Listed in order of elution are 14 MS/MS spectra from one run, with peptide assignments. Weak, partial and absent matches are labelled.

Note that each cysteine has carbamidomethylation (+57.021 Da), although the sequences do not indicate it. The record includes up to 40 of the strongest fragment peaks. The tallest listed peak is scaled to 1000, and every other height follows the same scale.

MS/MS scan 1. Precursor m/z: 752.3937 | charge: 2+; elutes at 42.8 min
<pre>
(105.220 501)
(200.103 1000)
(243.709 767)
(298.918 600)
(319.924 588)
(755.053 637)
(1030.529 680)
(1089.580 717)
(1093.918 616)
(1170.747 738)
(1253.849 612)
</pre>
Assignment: AQQSFDKPVEVQK (weak, 60%)
Precursor neutral mass: 1502.773 Da
Assigned peaks: 200.103 -> b2; 1089.580 -> y9

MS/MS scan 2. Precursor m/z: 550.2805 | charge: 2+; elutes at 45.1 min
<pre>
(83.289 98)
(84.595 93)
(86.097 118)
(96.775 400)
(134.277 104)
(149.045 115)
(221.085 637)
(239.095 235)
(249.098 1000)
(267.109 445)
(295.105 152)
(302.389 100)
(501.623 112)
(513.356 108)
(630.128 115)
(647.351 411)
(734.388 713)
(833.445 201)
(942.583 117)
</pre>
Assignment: EHVSPEFVR (strong, 90%)
Precursor mass error: +0.6 ppm
Explained intensity: 53%
Taxon: Bacillus subtilis
Precursor neutral mass: 1098.546 Da
Order not shown by the fragments: E1-H2, P5-R9
Assigned peaks: 249.098 -> b2-H2O; 267.109 -> b2; 647.351 -> y5; 734.388 -> y6; 833.445 -> y7

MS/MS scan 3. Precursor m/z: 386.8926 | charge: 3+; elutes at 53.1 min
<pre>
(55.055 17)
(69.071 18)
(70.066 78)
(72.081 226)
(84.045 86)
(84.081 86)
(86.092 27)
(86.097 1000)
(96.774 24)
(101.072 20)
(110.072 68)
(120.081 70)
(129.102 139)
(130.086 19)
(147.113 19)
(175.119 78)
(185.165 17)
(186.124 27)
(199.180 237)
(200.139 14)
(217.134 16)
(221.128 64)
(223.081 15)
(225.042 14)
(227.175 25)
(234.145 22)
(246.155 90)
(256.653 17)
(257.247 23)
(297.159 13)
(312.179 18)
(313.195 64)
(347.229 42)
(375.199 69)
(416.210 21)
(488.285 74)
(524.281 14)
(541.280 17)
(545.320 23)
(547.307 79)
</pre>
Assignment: QGKPFILEAR (strong, 90%)
Precursor mass error: +0.2 ppm
Explained intensity: 66%
Taxon: Bacillus subtilis
Precursor neutral mass: 1157.656 Da
Order not shown by the fragments: Q1-I6
Assigned peaks: 70.066 -> Imm-P; 84.045 -> Imm-E-H2O; 84.081 -> Imm-K-NH3; 86.097 -> Imm-L/I; 101.072 -> a1; 120.081 -> Imm-F; 175.119 -> y1; 186.124 -> internal GK; 199.180 -> internal IL-CO; 227.175 -> internal IL; 246.155 -> y2; 297.159 -> b3-NH3; 375.199 -> y3; 488.285 -> y4; 541.280 -> b5-NH3

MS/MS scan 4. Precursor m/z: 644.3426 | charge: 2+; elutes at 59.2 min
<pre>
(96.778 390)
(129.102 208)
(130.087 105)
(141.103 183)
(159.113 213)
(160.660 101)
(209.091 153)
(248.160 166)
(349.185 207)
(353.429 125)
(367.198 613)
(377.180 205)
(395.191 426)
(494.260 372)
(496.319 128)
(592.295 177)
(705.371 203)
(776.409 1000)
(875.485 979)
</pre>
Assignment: EPSVVALQTDTK (strong, 90%)
Precursor mass error: -0.9 ppm
Explained intensity: 64%
Taxon: Bacillus subtilis
Precursor neutral mass: 1286.671 Da
Order not shown by the fragments: E1-V4, Q8-D10, T11-K12
Assigned peaks: 129.102 -> y1-H2O; 130.087 -> y1-NH3; 209.091 -> b2-H2O; 248.160 -> y2; 395.191 -> b4-H2O; 494.260 -> b5-H2O; 592.295 -> y5; 705.371 -> y6; 776.409 -> y7; 875.485 -> y8

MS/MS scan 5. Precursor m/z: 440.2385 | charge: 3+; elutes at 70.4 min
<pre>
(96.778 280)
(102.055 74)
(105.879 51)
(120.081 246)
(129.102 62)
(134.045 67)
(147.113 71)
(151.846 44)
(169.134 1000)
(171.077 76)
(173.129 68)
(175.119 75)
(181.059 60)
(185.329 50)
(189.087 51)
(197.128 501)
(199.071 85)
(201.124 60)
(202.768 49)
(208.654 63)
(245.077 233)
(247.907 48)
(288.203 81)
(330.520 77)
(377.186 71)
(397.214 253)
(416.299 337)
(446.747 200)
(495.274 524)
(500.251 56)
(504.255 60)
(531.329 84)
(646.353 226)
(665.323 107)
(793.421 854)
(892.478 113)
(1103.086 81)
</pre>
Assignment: ESIPVFDDIRK (very strong, 99%)
Precursor mass error: +0.6 ppm
Explained intensity: 76%
Taxon: Bacillus subtilis
Precursor neutral mass: 1317.694 Da
Order not shown by the fragments: E1-I3, I9-R10
Assigned peaks: 102.055 -> a1; 120.081 -> Imm-F; 129.102 -> y1-H2O; 147.113 -> y1; 169.134 -> internal PV-CO; 173.129 -> internal SI-CO; 189.087 -> a2; 197.128 -> internal PV; 199.071 -> b2-H2O; 201.124 -> internal SI; 208.654 -> y3++; 330.520 -> y8+++; 397.214 -> y6++; 416.299 -> y3; 446.747 -> y7++; 495.274 -> y8++; 500.251 -> internal DDIR; 531.329 -> y4; 646.353 -> y5; 793.421 -> y6

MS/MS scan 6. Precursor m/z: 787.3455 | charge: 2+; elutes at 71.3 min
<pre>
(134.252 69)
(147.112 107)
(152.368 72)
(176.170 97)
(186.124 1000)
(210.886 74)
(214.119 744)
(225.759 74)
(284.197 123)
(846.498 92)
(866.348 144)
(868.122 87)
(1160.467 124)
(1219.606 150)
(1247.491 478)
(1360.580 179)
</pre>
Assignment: NVISMYDQETDMK (strong, 90%)
Precursor mass error: -2.3 ppm
Explained intensity: 77%
Taxon: Bacillus subtilis
Precursor neutral mass: 1572.676 Da
Order not shown by the fragments: N1-V2, M5-Y6, D7-M12
Assigned peaks: 147.112 -> y1; 186.124 -> a2; 214.119 -> b2; 866.348 -> y7; 1160.467 -> y9; 1247.491 -> y10; 1360.580 -> y11

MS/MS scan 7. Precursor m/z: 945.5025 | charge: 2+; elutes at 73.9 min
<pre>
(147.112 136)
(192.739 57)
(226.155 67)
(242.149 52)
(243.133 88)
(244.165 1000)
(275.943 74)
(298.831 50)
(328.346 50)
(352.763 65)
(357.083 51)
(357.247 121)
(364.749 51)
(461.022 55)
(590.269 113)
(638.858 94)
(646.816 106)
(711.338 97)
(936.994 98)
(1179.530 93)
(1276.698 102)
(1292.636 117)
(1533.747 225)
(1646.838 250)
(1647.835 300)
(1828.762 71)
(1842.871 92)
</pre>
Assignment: ELLEEHNAQDIQIIPK (strong, 90%)
Precursor mass error: +0.5 ppm
Explained intensity: 81%
Taxon: Bacillus subtilis
Precursor neutral mass: 1888.990 Da
Order not shown by the fragments: E1-L2, L3-E5, H6-D10, Q12-I13
Assigned peaks: 147.112 -> y1; 226.155 -> y2-H2O; 242.149 -> internal IQ; 243.133 -> b2; 244.165 -> y2; 357.247 -> y3; 590.269 -> b10++; 638.858 -> y11++; 646.816 -> b11++; 936.994 -> precursor-NH3++; 1179.530 -> b10; 1276.698 -> y11; 1292.636 -> b11; 1533.747 -> b13; 1646.838 -> b14; 1647.835 -> b14 M+1

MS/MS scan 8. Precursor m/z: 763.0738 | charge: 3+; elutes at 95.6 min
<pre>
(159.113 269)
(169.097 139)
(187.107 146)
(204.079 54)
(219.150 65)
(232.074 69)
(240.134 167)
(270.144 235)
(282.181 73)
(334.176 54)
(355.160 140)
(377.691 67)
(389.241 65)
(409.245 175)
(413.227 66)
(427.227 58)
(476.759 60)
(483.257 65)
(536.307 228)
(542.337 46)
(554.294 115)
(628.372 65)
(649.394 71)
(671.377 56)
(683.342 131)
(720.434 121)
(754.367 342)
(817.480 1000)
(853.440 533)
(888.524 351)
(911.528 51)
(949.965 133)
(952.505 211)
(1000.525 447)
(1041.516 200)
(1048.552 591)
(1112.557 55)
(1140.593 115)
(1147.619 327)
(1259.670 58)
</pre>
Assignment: SSIPAADKAEAVVCAPALFLEK (strong, 90%)
Precursor mass error: +2.9 ppm
Explained intensity: 67%
Taxon: Bacillus subtilis
Precursor neutral mass: 2286.200 Da
Order not shown by the fragments: S1-I3, P4-A11, L20-K22
Assigned peaks: 169.097 -> internal PA; 204.079 -> internal CA-CO; 232.074 -> internal CA; 240.134 -> internal PAA; 270.144 -> b3-H2O; 282.181 -> internal IPA; 355.160 -> internal PAAD; 389.241 -> y3; 409.245 -> y7++; 483.257 -> internal PAADK; 536.307 -> y4; 542.337 -> internal PALFL; 554.294 -> internal PAADKA; 649.394 -> y5; 671.377 -> internal PALFLE; 720.434 -> y6; 817.480 -> y7; 888.524 -> y8; 1000.525 -> y19++; 1041.516 -> b11; 1048.552 -> y9; 1140.593 -> b12; 1147.619 -> y10

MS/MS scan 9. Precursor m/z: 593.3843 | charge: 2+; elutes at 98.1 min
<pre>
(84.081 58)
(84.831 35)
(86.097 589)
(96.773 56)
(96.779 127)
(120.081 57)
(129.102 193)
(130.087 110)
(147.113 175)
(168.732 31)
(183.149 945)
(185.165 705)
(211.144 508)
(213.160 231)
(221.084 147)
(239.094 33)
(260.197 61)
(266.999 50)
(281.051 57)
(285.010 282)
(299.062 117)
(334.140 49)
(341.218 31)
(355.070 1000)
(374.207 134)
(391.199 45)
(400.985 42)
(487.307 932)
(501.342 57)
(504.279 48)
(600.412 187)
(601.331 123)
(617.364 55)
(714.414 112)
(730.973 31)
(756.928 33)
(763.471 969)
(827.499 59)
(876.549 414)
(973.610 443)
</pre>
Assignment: LVPLYVQLLK (very strong, 99%)
Precursor mass error: +0.6 ppm
Explained intensity: 75%
Taxon: Bacillus subtilis
Precursor neutral mass: 1184.754 Da
Order not shown by the fragments: L1-V2, Q7-L8
Assigned peaks: 84.081 -> Imm-K-NH3; 86.097 -> Imm-L/I; 129.102 -> y1-H2O; 130.087 -> y1-NH3; 147.113 -> y1; 183.149 -> internal PL-CO; 185.165 -> a2; 211.144 -> internal PL; 213.160 -> b2; 260.197 -> y2; 341.218 -> internal VQL; 374.207 -> internal PLY; 391.199 -> internal YVQ; 487.307 -> y8++; 501.342 -> y4; 504.279 -> internal LYVQ; 600.412 -> y5; 601.331 -> internal PLYVQ; 763.471 -> y6; 876.549 -> y7; 973.610 -> y8

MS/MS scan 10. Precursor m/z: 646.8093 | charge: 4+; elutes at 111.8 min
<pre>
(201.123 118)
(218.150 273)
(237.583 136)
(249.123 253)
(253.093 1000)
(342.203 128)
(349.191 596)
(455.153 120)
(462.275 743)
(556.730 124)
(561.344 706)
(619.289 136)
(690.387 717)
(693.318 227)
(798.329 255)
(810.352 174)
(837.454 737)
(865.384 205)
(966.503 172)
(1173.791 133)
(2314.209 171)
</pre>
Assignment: DHSDLTEKLDTEFSEFEVLMAK (strong, 90%)
Precursor mass error: +1.2 ppm
Explained intensity: 83%
Taxon: Bacillus subtilis
Precursor neutral mass: 2583.208 Da
Order not shown by the fragments: D1-H2, S3-D4, L5-E7, K8-S14, A21-K22
Assigned peaks: 201.123 -> y2-NH3; 218.150 -> y2; 253.093 -> b2; 342.203 -> internal EVL; 349.191 -> y3; 455.153 -> b4; 462.275 -> y4; 561.344 -> y5; 619.289 -> b11-H2O++; 690.387 -> y6; 798.329 -> b7; 837.454 -> y7; 865.384 -> b15-H2O++; 966.503 -> y8

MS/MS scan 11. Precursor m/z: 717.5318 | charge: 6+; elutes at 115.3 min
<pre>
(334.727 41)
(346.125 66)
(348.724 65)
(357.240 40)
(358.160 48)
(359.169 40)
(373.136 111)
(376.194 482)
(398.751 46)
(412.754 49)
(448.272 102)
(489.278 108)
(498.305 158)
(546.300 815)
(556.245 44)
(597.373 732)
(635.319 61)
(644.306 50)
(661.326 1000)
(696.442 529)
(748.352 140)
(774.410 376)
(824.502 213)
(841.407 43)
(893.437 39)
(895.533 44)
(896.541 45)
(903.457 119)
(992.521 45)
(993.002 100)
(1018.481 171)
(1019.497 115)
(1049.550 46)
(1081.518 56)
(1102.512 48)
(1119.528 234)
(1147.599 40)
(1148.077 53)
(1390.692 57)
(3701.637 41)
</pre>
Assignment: VRELVVQAGNTGTQDKATDLQSIQDEISALTDEIDGISNR (strong, 90%)
Precursor mass error: +0.1 ppm
Explained intensity: 87%
Taxon: Bacillus subtilis
Precursor neutral mass: 4299.147 Da
Order not shown by the fragments: V1-L4, G9-I27, S28-L30, S38-R40
Assigned peaks: 346.125 -> internal TDE; 348.724 -> b6++; 358.160 -> internal DEI; 359.169 -> y3-NH3; 373.136 -> internal QDE; 376.194 -> y3; 412.754 -> b7++; 448.272 -> b8++; 489.278 -> y4; 498.305 -> b4; 546.300 -> y5; 597.373 -> b5; 644.306 -> y6-NH3; 661.326 -> y6; 696.442 -> b6; 774.410 -> y7; 824.502 -> b7; 895.533 -> b8; 896.541 -> b8 M+1; 903.457 -> y8; 1018.481 -> y9; 1102.512 -> y10-NH3; 1119.528 -> y10; 1147.599 -> b22-H2O++; 1148.077 -> b22-NH3++; 1390.692 -> y13

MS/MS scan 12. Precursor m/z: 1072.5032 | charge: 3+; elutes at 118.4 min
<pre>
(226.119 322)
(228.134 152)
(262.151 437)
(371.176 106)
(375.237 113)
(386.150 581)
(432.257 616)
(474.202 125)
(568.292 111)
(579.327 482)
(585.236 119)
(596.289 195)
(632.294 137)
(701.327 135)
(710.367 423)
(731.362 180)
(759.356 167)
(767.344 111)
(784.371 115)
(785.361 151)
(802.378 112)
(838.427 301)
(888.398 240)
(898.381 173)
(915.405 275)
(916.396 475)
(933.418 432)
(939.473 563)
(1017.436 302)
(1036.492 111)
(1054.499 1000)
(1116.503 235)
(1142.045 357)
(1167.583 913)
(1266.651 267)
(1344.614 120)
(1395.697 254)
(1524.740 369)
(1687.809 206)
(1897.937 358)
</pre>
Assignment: VQMDNLTMPQCPLYEEVLDTQMFGLSR (very strong, 99%)
Precursor mass error: +2.2 ppm
Explained intensity: 85%
Taxon: Bacillus subtilis
Precursor neutral mass: 3214.488 Da
Order not shown by the fragments: V1-Q2, M3-D4, N5-L6, P9-C11, P12-L13, S26-R27
Assigned peaks: 226.119 -> internal PQ; 228.134 -> b2; 262.151 -> y2; 371.176 -> internal CPL; 375.237 -> y3; 386.150 -> internal PQC; 432.257 -> y4; 474.202 -> b4; 579.327 -> y5; 596.289 -> internal PQCPL; 632.294 -> internal PLYEE; 701.327 -> b6; 710.367 -> y6; 731.362 -> internal PLYEEV; 784.371 -> b7-H2O; 802.378 -> b7; 838.427 -> y7; 915.405 -> b8-H2O; 916.396 -> b8-NH3; 933.418 -> b8; 939.473 -> y8; 1036.492 -> y9-H2O; 1054.499 -> y9; 1142.045 -> y19++; 1167.583 -> y10; 1266.651 -> y11; 1395.697 -> y12; 1524.740 -> y13; 1687.809 -> y14; 1897.937 -> y16

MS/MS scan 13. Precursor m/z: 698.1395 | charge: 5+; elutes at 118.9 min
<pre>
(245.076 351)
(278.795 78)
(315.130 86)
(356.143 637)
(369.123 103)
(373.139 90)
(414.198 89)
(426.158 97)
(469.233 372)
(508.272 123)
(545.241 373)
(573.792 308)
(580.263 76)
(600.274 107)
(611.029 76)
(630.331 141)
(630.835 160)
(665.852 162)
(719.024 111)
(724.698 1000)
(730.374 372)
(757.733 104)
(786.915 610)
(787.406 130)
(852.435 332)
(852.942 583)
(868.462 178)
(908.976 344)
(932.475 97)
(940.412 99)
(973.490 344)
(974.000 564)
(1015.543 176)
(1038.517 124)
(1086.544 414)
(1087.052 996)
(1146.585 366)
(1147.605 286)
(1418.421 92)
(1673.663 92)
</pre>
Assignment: DAINMVEAGADEVPEEIMLEAIMFGHEEIKR (strong, 90%)
Precursor mass error: +2.7 ppm
Explained intensity: 86%
Taxon: Bacillus subtilis
Precursor neutral mass: 3485.661 Da
Order not shown by the fragments: D1-N4, V6-E12, P14-E15, G25-R31
Assigned peaks: 245.076 -> internal DE; 315.130 -> internal AGAD; 356.143 -> internal PEE; 414.198 -> b4; 469.233 -> internal PEEI; 508.272 -> y8++; 545.241 -> b5; 573.792 -> y9++; 600.274 -> internal PEEIM; 630.331 -> y10++; 630.835 -> y10++ M+1; 665.852 -> y11++; 724.698 -> y18+++; 730.374 -> y12++; 757.733 -> y19+++; 786.915 -> y13++; 852.435 -> y14++; 852.942 -> y14++ M+1; 868.462 -> y7; 908.976 -> y15++; 973.490 -> y16++; 974.000 -> y16++ M+1; 1015.543 -> y8; 1086.544 -> y18++; 1087.052 -> y18++ M+1; 1146.585 -> y9

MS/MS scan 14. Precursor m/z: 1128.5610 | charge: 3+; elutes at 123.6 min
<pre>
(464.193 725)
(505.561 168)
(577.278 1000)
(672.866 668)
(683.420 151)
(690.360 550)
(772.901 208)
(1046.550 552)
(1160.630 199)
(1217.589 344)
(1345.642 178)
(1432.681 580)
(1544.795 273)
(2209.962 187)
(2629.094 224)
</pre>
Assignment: RGLAATISEFINAAEYIMSQGNDQIILCER (strong, 90%)
Precursor mass error: -1.1 ppm
Explained intensity: 87%
Taxon: Bacillus subtilis
Precursor neutral mass: 3382.661 Da
Order not shown by the fragments: R1-I7, S8-F10, I11-A13, A14-E15, Y16-M18, G21-I25, C28-R30
Assigned peaks: 464.193 -> y3; 577.278 -> y4; 672.866 -> b13++; 683.420 -> b7; 690.360 -> y5; 772.901 -> b15++; 1046.550 -> b10; 1217.589 -> y10; 1345.642 -> y11; 1432.681 -> y12; 1544.795 -> b15

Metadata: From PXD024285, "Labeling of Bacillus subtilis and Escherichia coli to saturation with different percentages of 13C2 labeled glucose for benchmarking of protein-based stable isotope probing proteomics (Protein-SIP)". Species in the dataset: Escherichia coli and Bacillus subtilis subsp. subtilis 6051-HGW. Benchmark for protein-based stable isotope probing: Escherichia coli and Bacillus subtilis pure cultures were grown to saturation labeling with glucose in which 0 to 10% was replaced by single-carbon labeled 13C2 glucose (eight levels, triplicate cultures). Proteomes were measured to test algorithms estimating 13C content of peptides. Recorded for this sample: strain: ATCC 6051; material: cells; medium: Bacillus minimal medium with glucose; treatment: glucose-2-13C labeling; dose: 0% 13C2 glucose (natural abundance). Protease: trypsin. Acquisition details: instrument Q Exactive Plus, fragmentation HCD.